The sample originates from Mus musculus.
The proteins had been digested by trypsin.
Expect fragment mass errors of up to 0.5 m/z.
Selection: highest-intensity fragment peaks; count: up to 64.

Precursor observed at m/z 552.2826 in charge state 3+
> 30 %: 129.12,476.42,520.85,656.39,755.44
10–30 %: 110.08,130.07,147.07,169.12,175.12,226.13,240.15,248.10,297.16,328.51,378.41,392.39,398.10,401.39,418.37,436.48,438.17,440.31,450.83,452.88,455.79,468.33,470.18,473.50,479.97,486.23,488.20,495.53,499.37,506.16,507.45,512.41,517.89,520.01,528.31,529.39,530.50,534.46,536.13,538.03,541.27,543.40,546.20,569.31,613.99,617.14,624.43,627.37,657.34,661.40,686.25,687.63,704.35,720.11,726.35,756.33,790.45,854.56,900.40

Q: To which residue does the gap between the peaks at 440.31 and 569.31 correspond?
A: The residue mass of glutamate (E) is 129.04, which matches the gap of 129.00.

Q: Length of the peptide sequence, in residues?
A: 15 residues long.

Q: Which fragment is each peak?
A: y1 +K at 147.07, y3 +HR at 440.31, y4 +E at 569.31, y5 +S at 656.39, y6 +V at 755.44, y6^2 at 378.41, y7 +V at 854.56, y8^2 +P at 476.42, y9^2 +S at 520.01, y11^2 +GM at 613.99, b5 at 486.23, b7 +MS at 704.35, b8^2 +P at 401.39, b9 +V at 900.40, b9^2 at 450.83, y1-H2O at 129.12, b2-H2O at 169.12, b8-H2O^2 at 392.39, immonium H at 110.08, y5 M+1 at 657.34, y6 M+1 at 756.33

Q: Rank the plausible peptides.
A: ADNKGMSPVVSEHRK (near certain, 99%)

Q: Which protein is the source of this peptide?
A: Ataxin-2 (Atxn2, O70305), residues 747 to 761.